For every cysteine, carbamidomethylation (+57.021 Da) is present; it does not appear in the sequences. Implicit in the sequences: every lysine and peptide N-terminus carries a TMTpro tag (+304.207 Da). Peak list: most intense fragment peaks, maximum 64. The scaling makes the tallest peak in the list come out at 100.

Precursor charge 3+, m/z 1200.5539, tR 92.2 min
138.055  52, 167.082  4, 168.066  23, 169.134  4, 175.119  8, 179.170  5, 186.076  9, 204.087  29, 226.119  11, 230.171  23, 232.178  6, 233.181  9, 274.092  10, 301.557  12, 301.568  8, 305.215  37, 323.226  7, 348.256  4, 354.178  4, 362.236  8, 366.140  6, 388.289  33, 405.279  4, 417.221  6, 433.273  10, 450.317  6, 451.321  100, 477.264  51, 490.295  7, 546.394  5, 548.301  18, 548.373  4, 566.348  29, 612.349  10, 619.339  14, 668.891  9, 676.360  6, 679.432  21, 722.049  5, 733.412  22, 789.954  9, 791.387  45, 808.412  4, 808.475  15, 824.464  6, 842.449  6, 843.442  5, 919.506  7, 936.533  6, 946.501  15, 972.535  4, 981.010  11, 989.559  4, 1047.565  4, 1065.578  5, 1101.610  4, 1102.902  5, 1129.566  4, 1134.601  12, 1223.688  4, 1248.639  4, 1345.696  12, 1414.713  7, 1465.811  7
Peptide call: GDAAGDKLELS(+79.97)EDS(+79.97)PNS(+79.97)EQELDK - 0.98
Theoretical neutral mass: 3598.6188 Da
Mass error: +5.9 ppm
Bonds covered: 16 of 22
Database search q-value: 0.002
Observed mass: 3598.640 Da
Stretches of unproven order: S11-S17
Ion assignments: intact tag at 305.215, b1 at 362.236, y1 at 451.321, b2 at 477.264, int(KL) at 546.394, b3 at 548.301, y2 at 566.348, b7 2+ at 612.349, b4 at 619.339, b8 2+ at 668.891, b5 at 676.360, y3 at 679.432, b9 2+ at 733.412, b10 2+ at 789.954, b6 at 791.387, y4 at 808.475, b11-H3PO4 2+ at 824.464, y5-NH3 at 919.506, y5 at 936.533, b13-H3PO4 2+ at 946.501, y6-H2O at 1047.565, y6 at 1065.578, y7-H3PO4 at 1134.601, b7 at 1223.688, y8-H3PO4 at 1248.639, y9-H3PO4 at 1345.696, b9 at 1465.811

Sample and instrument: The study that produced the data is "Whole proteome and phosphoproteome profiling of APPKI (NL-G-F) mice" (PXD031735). The sample under study is from Mus musculus. Sample conditions: material: brain. The protease here was trypsin. These are HCD spectra acquired on Q Exactive HF.